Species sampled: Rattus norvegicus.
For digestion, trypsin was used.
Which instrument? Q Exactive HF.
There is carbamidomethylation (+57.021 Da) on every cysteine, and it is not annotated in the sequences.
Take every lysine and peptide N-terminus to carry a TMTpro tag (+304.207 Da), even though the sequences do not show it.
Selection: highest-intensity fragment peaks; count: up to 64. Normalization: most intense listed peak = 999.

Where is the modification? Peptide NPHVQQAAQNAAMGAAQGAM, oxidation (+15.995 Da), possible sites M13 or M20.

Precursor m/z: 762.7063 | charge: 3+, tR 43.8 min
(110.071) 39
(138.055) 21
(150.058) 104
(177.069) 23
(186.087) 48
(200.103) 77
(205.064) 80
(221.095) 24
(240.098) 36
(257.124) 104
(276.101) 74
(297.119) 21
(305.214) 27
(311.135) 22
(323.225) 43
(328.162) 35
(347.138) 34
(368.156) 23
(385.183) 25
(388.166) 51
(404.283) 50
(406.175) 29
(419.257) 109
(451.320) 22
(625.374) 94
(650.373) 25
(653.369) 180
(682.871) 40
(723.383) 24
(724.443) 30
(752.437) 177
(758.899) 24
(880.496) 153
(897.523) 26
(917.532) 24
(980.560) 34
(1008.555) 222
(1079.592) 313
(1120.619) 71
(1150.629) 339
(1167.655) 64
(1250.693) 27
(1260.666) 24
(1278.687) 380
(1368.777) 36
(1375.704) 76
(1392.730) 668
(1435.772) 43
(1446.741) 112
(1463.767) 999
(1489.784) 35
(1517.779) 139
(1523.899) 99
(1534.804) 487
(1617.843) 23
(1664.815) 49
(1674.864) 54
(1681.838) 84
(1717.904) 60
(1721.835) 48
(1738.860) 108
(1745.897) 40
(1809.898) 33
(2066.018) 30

Localization to M13 is in line with y1 at 150.058, b13 at 1681.838 and b14 at 1738.860; localization to M20 is not. M13 is the site: NPHVQQAAQNAAM[Oxidation]GAAQGAM.

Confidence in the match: firm, 99%
Marked peaks:
  150.058 y1
  221.095 y2
  406.175 y4
  419.257 b1
  653.369 b3
  752.437 b4
  880.496 b5
  1008.555 b6
  1079.592 b7
  1150.629 b8
  1278.687 b9
  1392.730 b10
  1463.767 b11
  1534.804 b12
  1681.838 b13
  1738.860 b14
  1809.898 b15
  2066.018 b18
  388.166 y4-H2O
  1260.666 b9-H2O
  1375.704 b10-NH3
  1446.741 b11-NH3
  723.383 b11-H2O²⁺
  1517.779 b12-NH3
  758.899 b12-H2O²⁺
  1617.843 b13-CH4SO
  1664.815 b13-NH3
  1674.864 b14-CH4SO
  1721.835 b14-NH3
  1745.897 b15-CH4SO
  625.374 a3
  724.443 a4
  980.560 a6
  1250.693 a9
  1435.772 a11
  177.069 int. M[Oxidation]G-CO
  186.087 int. NA
  200.103 int. QA
  205.064 int. M[Oxidation]G
  257.124 int. QQ
  276.101 int. AM[Oxidation]G
  328.162 int. QQA
  347.138 int. AAM[Oxidation]G
  385.183 int. AAQN
  110.071 immonium H
  305.214 tag ion